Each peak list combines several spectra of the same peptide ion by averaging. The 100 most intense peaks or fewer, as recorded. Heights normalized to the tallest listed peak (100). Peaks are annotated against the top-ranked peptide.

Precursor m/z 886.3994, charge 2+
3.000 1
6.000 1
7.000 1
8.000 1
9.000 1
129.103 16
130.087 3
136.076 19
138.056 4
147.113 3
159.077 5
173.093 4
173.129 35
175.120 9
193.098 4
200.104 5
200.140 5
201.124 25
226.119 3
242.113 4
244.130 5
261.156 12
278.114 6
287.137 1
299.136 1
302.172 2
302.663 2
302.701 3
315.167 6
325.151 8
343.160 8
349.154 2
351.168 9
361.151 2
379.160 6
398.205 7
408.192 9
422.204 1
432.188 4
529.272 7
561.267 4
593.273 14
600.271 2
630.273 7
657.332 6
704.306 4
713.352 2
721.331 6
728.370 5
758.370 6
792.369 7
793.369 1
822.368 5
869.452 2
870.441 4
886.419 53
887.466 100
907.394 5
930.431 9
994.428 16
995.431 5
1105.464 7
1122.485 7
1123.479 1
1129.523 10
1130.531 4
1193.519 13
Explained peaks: 147.113 y(1) +K, 261.156 y(2) +N, 408.192 y(3) +M(ox), 593.273 y(5) +GQ, 721.331 y(6) +Q, 792.369 y(7) +A, 907.394 y(8) +D, 994.428 y(9) +S, 1122.485 y(10) +Q, 1193.519 y(11) +A, 201.124 b(2) +TV, 302.172 b(3) +T, 129.103 y(1)-H2O, 130.087 y(1)-NH3, 244.130 y(2)-NH3, 529.272 y(5)-CH4SO, 657.332 y(6)-CH4SO, 704.306 y(6)-NH3, 728.370 y(7)-CH4SO, 930.431 y(9)-CH4SO, 1105.464 y(10)-NH3, 1129.523 y(11)-CH4SO, 398.205 b(5)-H2O, 561.267 b(6)-H2O, 173.129 a(2), 159.077 int. TG, 200.104 int. AQ, 278.114 int. GGY, 287.137 int. AQS, 315.167 int. VTGG, 349.154 int. GGYA, 379.160 int. TGGY, 136.076 imm Y, 793.369 y(7)+i, 995.431 y(9)+i, 1123.479 y(10)+i, 1130.531 y(11)-CH4SO+i
Interpretation: TVTGGYAQSDAQGQM(ox)NK
Assignment confidence: almost certain
Could also be: none in contention
Modifications: oxidation on M15
Elemental formula: C71H114N22O29S
Intensity explained: 54%
Source protein: Outer membrane protein X (ompX, P0A917)
Protein positions: 27-43
Organism: Escherichia coli

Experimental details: Sample origin: Escherichia coli. Peptide fragmentation: HCD.